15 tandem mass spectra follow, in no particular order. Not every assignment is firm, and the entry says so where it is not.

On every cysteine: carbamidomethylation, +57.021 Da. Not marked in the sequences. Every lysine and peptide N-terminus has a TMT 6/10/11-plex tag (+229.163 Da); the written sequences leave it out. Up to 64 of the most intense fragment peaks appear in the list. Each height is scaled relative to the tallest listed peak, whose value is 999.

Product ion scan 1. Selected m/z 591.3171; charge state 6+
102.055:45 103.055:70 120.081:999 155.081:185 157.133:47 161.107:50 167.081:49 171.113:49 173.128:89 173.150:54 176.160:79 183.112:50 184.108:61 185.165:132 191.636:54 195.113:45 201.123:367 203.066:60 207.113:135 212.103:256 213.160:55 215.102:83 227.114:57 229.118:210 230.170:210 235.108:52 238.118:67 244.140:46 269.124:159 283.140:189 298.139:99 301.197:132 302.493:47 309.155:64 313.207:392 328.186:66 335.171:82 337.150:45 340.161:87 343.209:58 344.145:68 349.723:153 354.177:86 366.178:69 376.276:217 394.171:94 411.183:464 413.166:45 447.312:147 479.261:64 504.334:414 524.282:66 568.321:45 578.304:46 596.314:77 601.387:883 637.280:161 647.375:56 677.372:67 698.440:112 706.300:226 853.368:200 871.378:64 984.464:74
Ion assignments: -
Likeliest peptide: no peptide assigned
Neutral mass: 3541.859 Da

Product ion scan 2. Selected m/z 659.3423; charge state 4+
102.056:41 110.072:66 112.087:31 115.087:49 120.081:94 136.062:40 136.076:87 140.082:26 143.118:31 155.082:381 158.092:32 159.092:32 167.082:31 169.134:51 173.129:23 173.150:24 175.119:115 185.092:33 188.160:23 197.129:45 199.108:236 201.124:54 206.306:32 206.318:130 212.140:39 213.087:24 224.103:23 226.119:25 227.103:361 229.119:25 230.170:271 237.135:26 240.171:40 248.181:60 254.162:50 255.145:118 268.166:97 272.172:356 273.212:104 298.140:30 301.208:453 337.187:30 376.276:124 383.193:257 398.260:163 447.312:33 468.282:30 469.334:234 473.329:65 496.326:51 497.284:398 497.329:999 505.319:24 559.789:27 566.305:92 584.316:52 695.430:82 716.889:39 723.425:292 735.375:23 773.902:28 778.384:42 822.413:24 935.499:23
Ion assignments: imm(E) (102.056), imm(R-NH3) (112.087), internal PG (155.082), y1-NH3 (158.092), internal SP-H2O (167.082), internal PV-CO (169.134), internal LS-CO (173.129), y1 (175.119), internal SP (185.092), internal PV (197.129), internal PE-CO (199.108), internal LS (201.124), internal PD (213.087), internal PQ (226.119), internal PE (227.103), internal LD (229.119), tag ion (230.170), y2-H2O (254.162), y2-NH3 (255.145), internal PGL (268.166), y2 (272.172), a1 (273.212), b1 (301.208), internal PGLD (383.193), b2 (398.260), a3 (469.334), y4 (497.284), b3 (497.329), y10-H3PO4++ (559.789), y5-H3PO4 (566.305), a5 (695.430), b5 (723.425), y14-H3PO4++ (773.902), y7-H3PO4 (778.384)
Likeliest peptide: APVPEPGLDLSLSPRPDS(ph)PQPR
Posterior probability: 0.70
Other contenders: APVPEPGLDLSLS(ph)PRPDSPQPR 0.25
Same sequence; the site is what is uncertain.
From protein: Protein phosphatase 1 regulatory subunit 35 (PPP1R35, Q8TAP8) | Organism: Homo sapiens | Neutral mass: 2633.340 Da

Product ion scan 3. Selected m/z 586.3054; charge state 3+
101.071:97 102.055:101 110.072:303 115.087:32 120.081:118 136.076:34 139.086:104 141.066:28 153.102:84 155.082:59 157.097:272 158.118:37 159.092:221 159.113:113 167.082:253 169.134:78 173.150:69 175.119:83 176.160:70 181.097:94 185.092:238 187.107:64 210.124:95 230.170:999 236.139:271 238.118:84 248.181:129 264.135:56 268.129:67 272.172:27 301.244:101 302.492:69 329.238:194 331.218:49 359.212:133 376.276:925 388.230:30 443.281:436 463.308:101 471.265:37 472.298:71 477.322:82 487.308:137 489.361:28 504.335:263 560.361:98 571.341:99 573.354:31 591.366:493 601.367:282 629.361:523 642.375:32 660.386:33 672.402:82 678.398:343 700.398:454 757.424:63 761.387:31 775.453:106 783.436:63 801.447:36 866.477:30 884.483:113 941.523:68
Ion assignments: imm(Q) (101.071), internal PS-CO (157.097), imm(W) (159.092), internal PS-H2O (167.082), internal PS (185.092), tag ion (230.170), a1 (301.244), b1 (329.238), y1 (376.276), y5++ (388.230), b2 (443.281), y2-NH3 (487.308), y2 (504.335), y3-H2O (573.354), y3 (591.366), a3 (601.367), b3 (629.361), y4-H2O (660.386), a4 (672.402), y4 (678.398), b4 (700.398), y5 (775.453), b5-H2O (783.436), b5 (801.447), b6-H3PO4 (884.483)
Likeliest peptide: VNWATT(ph)PSSQK
Posterior probability: 0.95
Monoisotopic mass: 1755.8962 Da | Neutral mass: 1755.894 Da

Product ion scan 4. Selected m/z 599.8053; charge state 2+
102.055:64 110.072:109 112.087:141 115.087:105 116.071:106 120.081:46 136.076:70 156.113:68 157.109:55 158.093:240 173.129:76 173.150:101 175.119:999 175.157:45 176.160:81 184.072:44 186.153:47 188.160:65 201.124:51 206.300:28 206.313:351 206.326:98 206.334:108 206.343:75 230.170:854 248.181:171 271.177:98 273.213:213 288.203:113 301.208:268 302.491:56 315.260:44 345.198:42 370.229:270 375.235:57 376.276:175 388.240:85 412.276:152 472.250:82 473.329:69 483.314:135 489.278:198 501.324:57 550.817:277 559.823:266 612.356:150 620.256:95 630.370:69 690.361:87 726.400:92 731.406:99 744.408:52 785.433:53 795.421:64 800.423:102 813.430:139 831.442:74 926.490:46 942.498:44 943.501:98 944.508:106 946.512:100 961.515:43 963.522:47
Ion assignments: imm(E) (102.055), imm(R-NH3) (112.087), y1-H2O (157.109), y1-NH3 (158.093), internal SL-CO (173.129), y1 (175.119), internal SL (201.124), tag ion (230.170), y2-NH3 (271.177), a1 (273.213), y2 (288.203), b1 (301.208), b2-H3PO4 (370.229), y3 (375.235), y4-NH3 (472.250), b3-H3PO4 (483.314), y4 (489.278), p-H3PO4++ (550.817), b4-H3PO4 (612.356), b5-H3PO4 (726.400), y6 (731.406), y7-H3PO4 (800.423), b6-H3PO4 (813.430)
Likeliest peptide: AS(ph)LENSLR
Posterior probability: 0.99
Monoisotopic mass: 1197.5958 Da | From protein: Keratin, type I cytoskeletal 18 (KRT18, P05783) | Organism: Homo sapiens | Neutral mass: 1197.596 Da

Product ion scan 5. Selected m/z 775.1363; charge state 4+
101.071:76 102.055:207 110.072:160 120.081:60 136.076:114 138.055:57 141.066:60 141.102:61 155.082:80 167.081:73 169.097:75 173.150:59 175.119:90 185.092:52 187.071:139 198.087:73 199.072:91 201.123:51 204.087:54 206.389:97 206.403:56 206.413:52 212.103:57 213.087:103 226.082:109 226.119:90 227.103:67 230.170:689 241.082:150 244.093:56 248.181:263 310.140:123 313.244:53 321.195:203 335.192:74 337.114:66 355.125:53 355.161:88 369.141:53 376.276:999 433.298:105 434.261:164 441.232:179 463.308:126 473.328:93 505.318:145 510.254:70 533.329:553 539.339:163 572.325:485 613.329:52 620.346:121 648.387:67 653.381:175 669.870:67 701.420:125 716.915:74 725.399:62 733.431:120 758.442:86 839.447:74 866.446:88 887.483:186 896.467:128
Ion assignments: -
Likeliest peptide: unknown
Neutral mass: 3096.516 Da

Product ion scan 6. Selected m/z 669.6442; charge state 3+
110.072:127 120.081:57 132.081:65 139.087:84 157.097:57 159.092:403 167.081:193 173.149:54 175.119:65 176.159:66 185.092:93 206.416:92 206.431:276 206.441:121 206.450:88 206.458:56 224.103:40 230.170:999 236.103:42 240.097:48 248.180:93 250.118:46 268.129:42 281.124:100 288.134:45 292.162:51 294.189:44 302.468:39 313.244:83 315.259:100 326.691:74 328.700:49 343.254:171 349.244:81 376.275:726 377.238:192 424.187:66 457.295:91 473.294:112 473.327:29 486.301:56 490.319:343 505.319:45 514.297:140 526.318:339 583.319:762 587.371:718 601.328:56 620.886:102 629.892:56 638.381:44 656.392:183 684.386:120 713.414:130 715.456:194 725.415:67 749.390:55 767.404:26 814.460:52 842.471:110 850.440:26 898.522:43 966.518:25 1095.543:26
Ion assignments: imm(H) (110.072), imm(F) (120.081), internal PS-CO (157.097), imm(W) (159.092), internal PS-H2O (167.081), internal PS (185.092), tag ion (230.170), internal TW (288.134), b3-H3PO4++ (292.162), y3++ (294.189), y4-H3PO4++ (328.700), a1 (349.244), y1 (376.275), b1 (377.238), b5-H2O++ (424.187), y2-NH3 (473.294), a2 (486.301), y2 (490.319), b2 (514.297), b3-H3PO4 (583.319), y3 (587.371), y4-H3PO4 (656.392), b5-H3PO4 (767.404), y5-H3PO4 (842.471)
Likeliest peptide: FHS(ph)PSTTWS(ph)PNK
Posterior probability: 0.80
Other contenders: FHSPS(ph)TTWS(ph)PNK 0.10; FHSPST(ph)TWS(ph)PNK 0.05
Same sequence; the site is what is uncertain.
From protein: Protein SCAF11 (SCAF11, Q99590) | Organism: Homo sapiens | Neutral mass: 2005.911 Da

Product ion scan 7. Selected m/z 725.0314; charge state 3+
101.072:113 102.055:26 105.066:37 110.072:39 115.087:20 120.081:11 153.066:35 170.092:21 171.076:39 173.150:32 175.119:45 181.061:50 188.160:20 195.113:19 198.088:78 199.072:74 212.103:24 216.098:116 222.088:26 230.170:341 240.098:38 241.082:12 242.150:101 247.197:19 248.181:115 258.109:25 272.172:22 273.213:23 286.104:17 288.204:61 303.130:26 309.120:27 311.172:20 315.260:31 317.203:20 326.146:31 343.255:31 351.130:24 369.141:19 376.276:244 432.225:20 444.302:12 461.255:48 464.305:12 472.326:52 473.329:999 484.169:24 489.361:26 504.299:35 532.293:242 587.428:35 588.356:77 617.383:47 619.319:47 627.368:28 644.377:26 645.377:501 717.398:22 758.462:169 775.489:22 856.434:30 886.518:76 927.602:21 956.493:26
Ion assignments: imm(Q) (101.072), imm(E) (102.055), internal QS-H2O (198.088), internal QS (216.098), tag ion (230.170), internal LQ (242.150), internal SQS (303.130), b1 (317.203), y1 (376.276), b3 (461.255), y2 (473.329), a4 (504.299), b4 (532.293), y3 (588.356), a5 (617.383), b5-H2O (627.368), b5 (645.377), y4 (717.398), b6 (758.462), b7 (886.518)
Likeliest peptide: SGSALLQSQSS(ph)TEDPK
Posterior probability: 0.35
Other contenders: SGSALLQSQS(ph)STEDPK 0.30; SGSALLQS(ph)QSSTEDPK 0.20; SGSALLQSQSST(ph)EDPK 0.15
Same sequence; the site is what is uncertain.
From protein: E3 ubiquitin-protein ligase BRE1A (RNF20, Q5VTR2) | Organism: Homo sapiens | Neutral mass: 2172.072 Da

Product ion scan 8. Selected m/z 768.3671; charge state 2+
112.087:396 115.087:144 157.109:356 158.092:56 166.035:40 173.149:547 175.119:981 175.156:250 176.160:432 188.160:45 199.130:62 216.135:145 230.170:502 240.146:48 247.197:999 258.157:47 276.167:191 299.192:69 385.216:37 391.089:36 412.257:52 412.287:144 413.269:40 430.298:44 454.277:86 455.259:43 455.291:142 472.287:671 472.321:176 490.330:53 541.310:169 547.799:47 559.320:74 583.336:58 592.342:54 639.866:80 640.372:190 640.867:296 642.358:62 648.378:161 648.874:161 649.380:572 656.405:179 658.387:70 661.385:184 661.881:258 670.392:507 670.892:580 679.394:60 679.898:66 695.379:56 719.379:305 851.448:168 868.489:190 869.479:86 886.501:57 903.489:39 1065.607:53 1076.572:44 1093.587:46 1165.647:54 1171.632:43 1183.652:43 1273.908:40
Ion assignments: imm(R-NH3) (112.087), y1-H2O (157.109), y1-NH3 (158.092), y1 (175.119), tag ion (230.170), y2-H2O (258.157), y2 (276.167), y4-H2O (454.277), y4-NH3 (455.259), b2-H3PO4 (455.291), y4 (472.287), y5-H3PO4 (541.310), y6-H3PO4 (642.358), p-H3PO4++ (719.379)
Likeliest peptide: S(ph)RSRTS(ph)PVTR
Posterior probability: 0.60
Other contenders: S(ph)RSRT(ph)SPVTR 0.15; SRS(ph)RTS(ph)PVTR 0.10
Same sequence; the site is what is uncertain.
From protein: Serine/arginine repetitive matrix protein 2 (SRRM2, Q9UQ35) | Organism: Homo sapiens | Neutral mass: 1534.720 Da

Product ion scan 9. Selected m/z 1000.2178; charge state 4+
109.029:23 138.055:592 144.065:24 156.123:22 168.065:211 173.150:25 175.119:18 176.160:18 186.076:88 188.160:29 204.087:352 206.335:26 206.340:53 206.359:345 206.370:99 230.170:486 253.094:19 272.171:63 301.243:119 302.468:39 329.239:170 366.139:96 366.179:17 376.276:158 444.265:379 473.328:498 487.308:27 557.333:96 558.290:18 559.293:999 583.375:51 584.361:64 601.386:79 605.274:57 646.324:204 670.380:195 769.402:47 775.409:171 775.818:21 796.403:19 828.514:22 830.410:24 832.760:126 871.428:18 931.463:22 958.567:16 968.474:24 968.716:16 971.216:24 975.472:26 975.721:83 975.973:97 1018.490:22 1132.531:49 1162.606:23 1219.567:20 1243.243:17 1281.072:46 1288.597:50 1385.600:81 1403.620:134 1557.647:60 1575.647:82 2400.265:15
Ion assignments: -
Likeliest peptide: not identified
Neutral mass: 3996.842 Da

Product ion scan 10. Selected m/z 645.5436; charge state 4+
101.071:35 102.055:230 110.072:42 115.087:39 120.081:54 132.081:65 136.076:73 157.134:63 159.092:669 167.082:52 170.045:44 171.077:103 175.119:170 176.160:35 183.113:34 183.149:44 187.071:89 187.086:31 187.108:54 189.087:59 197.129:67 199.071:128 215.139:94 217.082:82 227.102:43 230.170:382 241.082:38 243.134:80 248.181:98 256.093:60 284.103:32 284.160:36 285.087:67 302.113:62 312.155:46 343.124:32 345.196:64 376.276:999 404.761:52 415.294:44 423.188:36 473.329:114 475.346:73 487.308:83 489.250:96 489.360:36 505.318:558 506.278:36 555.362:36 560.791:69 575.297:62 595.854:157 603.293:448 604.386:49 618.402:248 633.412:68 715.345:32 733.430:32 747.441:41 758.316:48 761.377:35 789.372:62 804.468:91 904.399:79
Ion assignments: -
Likeliest peptide: unassigned
Neutral mass: 2578.145 Da

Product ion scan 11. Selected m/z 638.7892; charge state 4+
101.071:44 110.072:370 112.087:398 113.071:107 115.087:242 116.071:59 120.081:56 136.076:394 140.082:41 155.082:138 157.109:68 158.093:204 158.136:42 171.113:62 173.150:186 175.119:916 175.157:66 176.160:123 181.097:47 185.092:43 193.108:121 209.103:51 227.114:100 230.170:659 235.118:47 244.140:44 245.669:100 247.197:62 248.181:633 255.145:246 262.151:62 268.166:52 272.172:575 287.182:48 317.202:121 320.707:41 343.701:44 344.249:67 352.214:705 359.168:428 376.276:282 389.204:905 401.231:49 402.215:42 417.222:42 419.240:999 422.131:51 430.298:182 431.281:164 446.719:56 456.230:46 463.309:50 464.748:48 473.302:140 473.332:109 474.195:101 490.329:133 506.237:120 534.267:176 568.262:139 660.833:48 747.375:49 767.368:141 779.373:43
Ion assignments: imm(Q) (101.071), imm(R-NH3) (112.087), imm(F) (120.081), imm(Y) (136.076), y1-H2O (157.109), y1-NH3 (158.093), y1 (175.119), tag ion (230.170), internal SR (244.140), y2-NH3 (255.145), y2 (272.172), b1 (317.202), internal DSR (359.168), y6++ (389.204), y3-H2O (401.231), y3-NH3 (402.215), y3 (419.240), y7++ (446.719), b6-H3PO4++ (464.748), b2 (473.302), internal DDSR (474.195), internal SRDF (506.237), y4 (534.267), y9++ (568.262), b4-NH3 (779.373)
Likeliest peptide: SRS(ph)RDDLYDQDDSRDFPR
Posterior probability: 0.95
Monoisotopic mass: 2551.1292 Da | From protein: Lipolysis-stimulated lipoprotein receptor (LSR, Q86X29) | Organism: Homo sapiens | Neutral mass: 2551.128 Da

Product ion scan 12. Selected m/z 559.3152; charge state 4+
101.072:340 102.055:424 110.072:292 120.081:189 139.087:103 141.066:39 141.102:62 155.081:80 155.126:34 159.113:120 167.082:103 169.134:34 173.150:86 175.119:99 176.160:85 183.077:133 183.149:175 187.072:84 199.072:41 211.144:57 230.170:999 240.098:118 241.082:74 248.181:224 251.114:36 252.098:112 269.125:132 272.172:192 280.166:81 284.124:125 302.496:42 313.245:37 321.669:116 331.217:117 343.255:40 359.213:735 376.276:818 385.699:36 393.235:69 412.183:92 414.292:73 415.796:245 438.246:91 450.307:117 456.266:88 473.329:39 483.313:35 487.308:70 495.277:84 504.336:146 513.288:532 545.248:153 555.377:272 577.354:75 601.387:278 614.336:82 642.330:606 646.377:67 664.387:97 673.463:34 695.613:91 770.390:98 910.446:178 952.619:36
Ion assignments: imm(Q) (101.072), imm(E) (102.055), tag ion (230.170), internal PGE (284.124), a1 (331.217), b1 (359.213), y1 (376.276), internal PGEQ (412.183), y3++ (415.796), y4-H3PO4++ (450.307), b2 (456.266), b3-H2O (495.277), b3 (513.288), y6-H3PO4++ (555.377), a4 (614.336), b4 (642.330), b5 (770.390), b7-H2O (910.446)
Likeliest peptide: EPGEQASVPLS(ph)PKK
Posterior probability: 0.99
Monoisotopic mass: 2233.2328 Da | From protein: Huntingtin (HTT, P42858) | Organism: Homo sapiens | Neutral mass: 2233.232 Da

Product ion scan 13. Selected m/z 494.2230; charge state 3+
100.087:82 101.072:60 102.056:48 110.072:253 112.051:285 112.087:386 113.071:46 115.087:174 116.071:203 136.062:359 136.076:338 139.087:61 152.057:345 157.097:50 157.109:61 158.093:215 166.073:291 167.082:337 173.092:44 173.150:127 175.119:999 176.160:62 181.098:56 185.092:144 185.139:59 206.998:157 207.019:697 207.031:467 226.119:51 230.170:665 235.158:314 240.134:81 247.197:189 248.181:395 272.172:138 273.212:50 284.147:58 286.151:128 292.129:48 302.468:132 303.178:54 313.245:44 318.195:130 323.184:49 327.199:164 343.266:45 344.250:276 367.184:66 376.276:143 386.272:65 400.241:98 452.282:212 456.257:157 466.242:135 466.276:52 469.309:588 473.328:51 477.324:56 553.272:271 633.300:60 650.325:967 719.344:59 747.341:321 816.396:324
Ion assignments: imm(Q) (101.072), imm(R-NH3) (112.087), imm(Y) (136.076), y1-H2O (157.109), y1-NH3 (158.093), y1 (175.119), tag ion (230.170), b2-H3PO4++ (235.158), b2++ (284.147), y2-NH3 (286.151), y2 (303.178), b4-H3PO4++ (367.184), b1 (386.272), y3 (466.242), b2-H3PO4 (469.309), y4 (553.272), y5-NH3 (633.300), y5 (650.325), y6-H3PO4 (719.344), y7-H3PO4 (816.396)
Likeliest peptide: RT(ph)PS(ph)PSYQR
Posterior probability: 0.99
Monoisotopic mass: 1479.6475 Da | From protein: Zinc finger CCCH domain-containing protein 13 (ZC3H13, Q5T200) | Organism: Homo sapiens | Neutral mass: 1479.647 Da

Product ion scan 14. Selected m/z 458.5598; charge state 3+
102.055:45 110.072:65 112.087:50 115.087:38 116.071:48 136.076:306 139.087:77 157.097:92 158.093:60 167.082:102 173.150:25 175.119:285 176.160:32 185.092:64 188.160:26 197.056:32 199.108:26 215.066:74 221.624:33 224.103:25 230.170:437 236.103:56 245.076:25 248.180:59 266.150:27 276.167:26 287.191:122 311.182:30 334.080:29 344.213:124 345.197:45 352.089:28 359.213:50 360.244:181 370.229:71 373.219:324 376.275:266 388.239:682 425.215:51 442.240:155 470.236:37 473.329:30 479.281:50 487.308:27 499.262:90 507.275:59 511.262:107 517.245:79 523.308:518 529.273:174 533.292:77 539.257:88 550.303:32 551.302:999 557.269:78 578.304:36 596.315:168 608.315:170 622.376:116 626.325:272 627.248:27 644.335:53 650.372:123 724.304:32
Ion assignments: imm(R-NH3) (112.087), imm(Y) (136.076), internal PS-CO (157.097), y1-NH3 (158.093), internal PS-H2O (167.082), y1 (175.119), internal PS (185.092), internal PT (199.108), y4-H3PO4++ (221.624), tag ion (230.170), y2 (276.167), b1 (287.191), internal PSS(ph)-H2O (334.080), internal PSS(ph) (352.089), a2 (360.244), b2-H2O (370.229), y3 (373.219), b2 (388.239), y4-H3PO4 (442.240), a3 (523.308), y5-H3PO4 (529.273), b3-H2O (533.292), b3 (551.302), a4 (622.376), y6-H3PO4 (626.325), y5 (627.248), b4 (650.372), y6 (724.304)
Likeliest peptide: GTYVPSS(ph)PTR
Posterior probability: 0.98
Monoisotopic mass: 1372.6591 Da | From protein: WD repeat domain phosphoinositide-interacting protein 2 (WIPI2, Q9Y4P8) | Organism: Homo sapiens | Neutral mass: 1372.658 Da

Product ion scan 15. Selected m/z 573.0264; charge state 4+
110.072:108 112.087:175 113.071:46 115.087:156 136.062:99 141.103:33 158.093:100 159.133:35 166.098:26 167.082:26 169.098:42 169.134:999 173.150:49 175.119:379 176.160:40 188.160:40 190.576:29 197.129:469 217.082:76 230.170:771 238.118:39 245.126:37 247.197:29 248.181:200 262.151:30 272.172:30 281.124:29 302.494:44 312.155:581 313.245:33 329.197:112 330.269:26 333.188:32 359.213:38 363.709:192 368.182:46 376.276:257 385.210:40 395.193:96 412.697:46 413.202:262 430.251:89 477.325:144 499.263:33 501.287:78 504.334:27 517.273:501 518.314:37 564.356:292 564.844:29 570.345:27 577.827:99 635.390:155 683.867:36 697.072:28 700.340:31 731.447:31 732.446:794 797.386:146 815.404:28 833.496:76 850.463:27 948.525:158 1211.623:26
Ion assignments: -
Likeliest peptide: not identified
Neutral mass: 2288.076 Da

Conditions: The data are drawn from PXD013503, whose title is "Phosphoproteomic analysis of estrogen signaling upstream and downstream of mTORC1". Source species: Homo sapiens. Recorded on Q Exactive.